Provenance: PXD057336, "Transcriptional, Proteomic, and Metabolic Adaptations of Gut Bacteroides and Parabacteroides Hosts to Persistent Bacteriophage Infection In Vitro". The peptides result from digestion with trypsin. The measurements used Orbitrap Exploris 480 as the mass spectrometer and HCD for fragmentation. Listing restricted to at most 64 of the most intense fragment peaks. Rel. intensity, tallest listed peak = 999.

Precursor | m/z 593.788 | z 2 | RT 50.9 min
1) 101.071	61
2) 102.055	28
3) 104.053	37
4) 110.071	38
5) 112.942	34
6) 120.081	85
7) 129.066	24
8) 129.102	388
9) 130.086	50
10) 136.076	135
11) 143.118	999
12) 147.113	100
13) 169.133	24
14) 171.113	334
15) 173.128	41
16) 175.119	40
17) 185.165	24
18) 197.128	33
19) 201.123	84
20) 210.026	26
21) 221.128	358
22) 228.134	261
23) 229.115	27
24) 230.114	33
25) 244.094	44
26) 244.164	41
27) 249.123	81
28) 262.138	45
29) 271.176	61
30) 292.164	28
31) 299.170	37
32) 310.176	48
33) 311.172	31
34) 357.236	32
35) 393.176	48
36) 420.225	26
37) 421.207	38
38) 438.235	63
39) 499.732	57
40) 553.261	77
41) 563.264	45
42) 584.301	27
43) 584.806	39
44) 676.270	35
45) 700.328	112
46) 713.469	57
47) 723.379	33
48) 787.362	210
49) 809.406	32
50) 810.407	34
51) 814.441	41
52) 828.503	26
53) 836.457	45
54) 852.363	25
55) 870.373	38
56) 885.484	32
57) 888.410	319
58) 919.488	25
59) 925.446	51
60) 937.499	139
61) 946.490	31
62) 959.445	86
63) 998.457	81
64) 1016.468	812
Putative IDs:
- AVGATSFDQYK 99%
Modifications: none | Calculated monoisotopic mass: 1185.5666 Da | Share of listed intensity explained: 71% | Backbone bonds with an ion: 9 of 10 | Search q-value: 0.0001 | Neutral mass: 1185.561 Da
Peak assignments: y1 147.113, y2 310.176, y3 438.235, y4 553.261, y5 700.328, y6 787.362, y7 888.410, y8 959.445, y9 1016.468, b2 171.113, b3 228.134, b4 299.170, y1-H2O 129.102, y1-NH3 130.086, y2-H2O 292.164, y3-H2O 420.225, y3-NH3 421.207, y9-H2O 998.457, y9-H2O 2+ 499.732, a2 143.118, a4 271.176, internal GA 129.066, internal GAT 230.114, internal DQ 244.094, imm Q 101.071, imm F 120.081, imm Y 136.076